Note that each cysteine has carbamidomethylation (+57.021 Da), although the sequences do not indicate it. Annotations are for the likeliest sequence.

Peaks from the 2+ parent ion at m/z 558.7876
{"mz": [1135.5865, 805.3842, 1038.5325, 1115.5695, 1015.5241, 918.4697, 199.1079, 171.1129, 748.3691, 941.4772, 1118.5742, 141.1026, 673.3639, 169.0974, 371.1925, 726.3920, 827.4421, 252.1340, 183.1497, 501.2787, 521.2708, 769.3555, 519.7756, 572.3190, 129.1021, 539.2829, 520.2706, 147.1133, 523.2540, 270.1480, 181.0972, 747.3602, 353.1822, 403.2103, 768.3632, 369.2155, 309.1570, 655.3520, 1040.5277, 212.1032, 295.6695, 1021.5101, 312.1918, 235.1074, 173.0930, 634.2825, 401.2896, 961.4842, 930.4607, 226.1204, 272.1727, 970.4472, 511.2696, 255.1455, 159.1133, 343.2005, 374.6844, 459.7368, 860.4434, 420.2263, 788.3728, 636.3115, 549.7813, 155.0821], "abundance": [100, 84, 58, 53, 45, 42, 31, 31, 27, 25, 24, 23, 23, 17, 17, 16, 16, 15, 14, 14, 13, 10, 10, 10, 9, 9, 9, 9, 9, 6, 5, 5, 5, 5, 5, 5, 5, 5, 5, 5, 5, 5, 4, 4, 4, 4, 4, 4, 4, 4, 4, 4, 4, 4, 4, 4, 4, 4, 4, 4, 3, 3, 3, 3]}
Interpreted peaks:
ion	m/z
y1-H2O	129.1021
y1	147.1133
a2	171.1129
b2-H2O	181.0972
b2	199.1079
b3	312.1918
b4	369.2155
y6 2+	374.6844
y8 2+	459.7368
y4	523.2540
precursor-H2O 2+	549.7813
y5-NH3	634.2825
y6	748.3691
y7	805.3842
y8	918.4697
y9	1015.5241
Hits:
- TPLGPQFNDK (0.99)
Modifications: none; Calculated monoisotopic mass: 1115.5611 Da; Precursor error: -0.4 ppm; Share of listed intensity explained: 35%; Cleavages seen: 6 of 9; Protein match: mRNA-capping enzyme (LOC113501037, A0A7E5WAY4); Taxon: Trichoplusia ni; Measured neutral mass: 1115.561 Da; Order not shown by the fragments: P5-Q6, F7-D9

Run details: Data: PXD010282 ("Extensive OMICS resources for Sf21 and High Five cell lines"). Organisms in this study: Spodoptera frugiperda and Trichoplusia ni. Sample conditions: strain: High Five; material: cells; extract: tryptic peptides, high pH reversed-phase prefractionated; method: MaxQuant Andromeda peak list, HCD FTMS. Protease used: trypsin. Note that fragments of known charge are reported as if singly charged.